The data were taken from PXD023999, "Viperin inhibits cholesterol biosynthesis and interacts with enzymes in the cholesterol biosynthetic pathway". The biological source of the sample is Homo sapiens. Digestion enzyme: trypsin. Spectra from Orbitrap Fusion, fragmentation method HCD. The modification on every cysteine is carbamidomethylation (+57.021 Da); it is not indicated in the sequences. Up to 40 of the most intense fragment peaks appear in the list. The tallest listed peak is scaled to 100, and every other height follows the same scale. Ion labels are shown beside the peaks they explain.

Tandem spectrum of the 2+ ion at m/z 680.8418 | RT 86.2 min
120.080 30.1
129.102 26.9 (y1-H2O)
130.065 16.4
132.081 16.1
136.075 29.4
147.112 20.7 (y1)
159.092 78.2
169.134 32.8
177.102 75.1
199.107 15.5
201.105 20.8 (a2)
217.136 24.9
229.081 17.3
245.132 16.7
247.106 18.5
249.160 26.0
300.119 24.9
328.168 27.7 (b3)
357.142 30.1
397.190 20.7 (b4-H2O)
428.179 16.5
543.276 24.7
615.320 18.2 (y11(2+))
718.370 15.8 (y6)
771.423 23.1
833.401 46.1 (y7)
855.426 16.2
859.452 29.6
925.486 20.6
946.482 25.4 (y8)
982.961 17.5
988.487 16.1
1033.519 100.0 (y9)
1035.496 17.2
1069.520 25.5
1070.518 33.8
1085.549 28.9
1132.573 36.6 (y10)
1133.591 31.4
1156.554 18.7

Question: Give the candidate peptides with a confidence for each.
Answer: MPVSIDLENSQK
Confidence: high

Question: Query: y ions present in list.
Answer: y1, y6, y7, y8, y9, y10 and y11.

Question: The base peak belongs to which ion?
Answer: m/z 1033.519, ion y9, the last 9 residues (SIDLENSQK), charge 1+.